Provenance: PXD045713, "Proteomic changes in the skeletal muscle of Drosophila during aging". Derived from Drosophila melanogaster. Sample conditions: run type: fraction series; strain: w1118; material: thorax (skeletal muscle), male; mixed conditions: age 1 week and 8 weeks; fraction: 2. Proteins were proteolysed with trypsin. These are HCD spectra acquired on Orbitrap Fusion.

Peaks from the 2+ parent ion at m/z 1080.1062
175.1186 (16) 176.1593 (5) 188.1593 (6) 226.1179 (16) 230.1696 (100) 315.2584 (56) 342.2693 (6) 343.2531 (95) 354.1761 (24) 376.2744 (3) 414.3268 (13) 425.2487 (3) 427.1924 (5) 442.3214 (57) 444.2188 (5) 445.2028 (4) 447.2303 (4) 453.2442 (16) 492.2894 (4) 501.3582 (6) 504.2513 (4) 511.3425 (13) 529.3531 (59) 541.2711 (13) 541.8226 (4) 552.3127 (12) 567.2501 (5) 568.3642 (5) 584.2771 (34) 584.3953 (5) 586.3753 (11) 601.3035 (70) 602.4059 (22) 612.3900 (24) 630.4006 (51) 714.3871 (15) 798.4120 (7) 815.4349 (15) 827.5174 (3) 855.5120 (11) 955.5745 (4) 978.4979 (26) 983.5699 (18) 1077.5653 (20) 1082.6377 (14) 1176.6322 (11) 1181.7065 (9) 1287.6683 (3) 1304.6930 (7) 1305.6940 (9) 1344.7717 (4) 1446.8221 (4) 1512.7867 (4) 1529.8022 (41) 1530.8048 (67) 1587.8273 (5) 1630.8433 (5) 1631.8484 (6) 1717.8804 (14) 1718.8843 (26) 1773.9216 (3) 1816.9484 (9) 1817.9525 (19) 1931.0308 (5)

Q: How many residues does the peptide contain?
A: Residue count: 18.

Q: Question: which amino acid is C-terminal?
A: It is arginine (R).

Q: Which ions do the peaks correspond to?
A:
m/z 175.1186: y1
m/z 447.2303: y4
m/z 504.2513: y5
m/z 601.3035: y6
m/z 714.3871: y7
m/z 815.4349: y8
m/z 978.4979: y9
m/z 1077.5653: y10
m/z 1176.6322: y11
m/z 1304.6930: y12
m/z 1529.8022: y14
m/z 1630.8433: y15
m/z 1717.8804: y16
m/z 1816.9484: y17
m/z 343.2531: b1
m/z 442.3214: b2
m/z 529.3531: b3
m/z 630.4006: b4
m/z 855.5120: b6
m/z 983.5699: b7
m/z 1082.6377: b8
m/z 1181.7065: b9
m/z 1344.7717: b10
m/z 584.2771: y6-17
m/z 798.4120: y8-17
m/z 1287.6683: y12-17
m/z 1512.7867: y14-17
m/z 511.3425: b3-18
m/z 612.3900: b4-18
m/z 315.2584: a1
m/z 414.3268: a2
m/z 501.3582: a3
m/z 602.4059: a4
m/z 827.5174: a6
m/z 955.5745: a7
m/z 226.1179: int PQ
m/z 354.1761: int PQQ
m/z 427.1924: int PGGSQ
m/z 453.2442: int PQQV
m/z 552.3127: int PQQVV
m/z 230.1696: tag ion
m/z 1305.6940: y12 13C
m/z 1530.8048: y14 13C
m/z 1631.8484: y15 13C
m/z 1718.8843: y16 13C
m/z 1817.9525: y17 13C

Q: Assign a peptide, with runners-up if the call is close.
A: [+229.1629]-IVSTPQQVVYTIPGGSQR
Reliability: very high, 99%